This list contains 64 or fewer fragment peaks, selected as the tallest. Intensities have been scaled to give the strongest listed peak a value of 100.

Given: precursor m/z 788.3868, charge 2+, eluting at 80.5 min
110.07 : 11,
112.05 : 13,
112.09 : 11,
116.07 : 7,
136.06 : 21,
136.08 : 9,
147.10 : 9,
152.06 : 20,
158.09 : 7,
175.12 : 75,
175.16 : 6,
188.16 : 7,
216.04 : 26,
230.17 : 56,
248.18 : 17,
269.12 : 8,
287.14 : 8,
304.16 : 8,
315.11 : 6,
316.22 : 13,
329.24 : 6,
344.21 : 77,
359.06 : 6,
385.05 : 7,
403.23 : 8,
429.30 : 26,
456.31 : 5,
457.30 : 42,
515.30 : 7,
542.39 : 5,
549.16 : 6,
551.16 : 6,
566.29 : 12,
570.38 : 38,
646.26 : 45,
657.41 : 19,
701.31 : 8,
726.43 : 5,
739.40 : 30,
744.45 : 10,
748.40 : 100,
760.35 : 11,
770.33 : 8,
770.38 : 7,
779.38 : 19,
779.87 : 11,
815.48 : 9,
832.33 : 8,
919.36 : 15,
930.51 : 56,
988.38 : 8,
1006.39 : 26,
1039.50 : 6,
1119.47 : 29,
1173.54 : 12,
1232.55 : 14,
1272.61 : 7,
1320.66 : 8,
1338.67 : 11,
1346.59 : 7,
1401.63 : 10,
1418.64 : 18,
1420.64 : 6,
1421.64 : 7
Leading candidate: [+229.1629]-NILSSADY[+79.9663]VER
Probability correct: 99%
Chemical formula: C62[13C]4H108N16[15N]O25P
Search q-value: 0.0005
Protein's organism: Homo sapiens
Observed mass: 1574.759 Da
Order not shown by the fragments: none
Peak assignments:
112.09	Imm-R-NH3
136.08	Imm-Y
158.09	y1-NH3
175.12	y1
216.04	Imm-Y(ph)
230.17	tag ion
287.14	y2-NH3
304.16	y2
316.22	a1
344.21	b1
359.06	int DY[+79.9663]
403.23	y3
429.30	a2
457.30	b2
542.39	a3
570.38	b3
646.26	y4
657.41	b4
726.43	b5-H2O
739.40	parent-H3PO4++
744.45	b5
779.38	parent-H2O++
779.87	parent-NH3++
815.48	b6
832.33	y6
919.36	y7
930.51	b7
988.38	y8-H2O
1006.39	y8
1119.47	y9
1173.54	b8
1232.55	y10
1272.61	b9

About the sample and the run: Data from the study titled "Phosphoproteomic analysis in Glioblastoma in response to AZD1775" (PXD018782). Organism of origin: Homo sapiens. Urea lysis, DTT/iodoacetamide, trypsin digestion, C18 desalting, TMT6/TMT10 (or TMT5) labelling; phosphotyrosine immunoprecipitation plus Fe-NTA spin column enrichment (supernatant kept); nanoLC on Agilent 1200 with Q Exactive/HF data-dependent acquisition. Sample conditions: strain: patient-derived xenograft line GBM22; material: glioblastoma xenograft tumour tissue; health: glioblastoma; method: TMT6plex labelling. The enzyme used for digestion was trypsin. The method of fragmentation was HCD.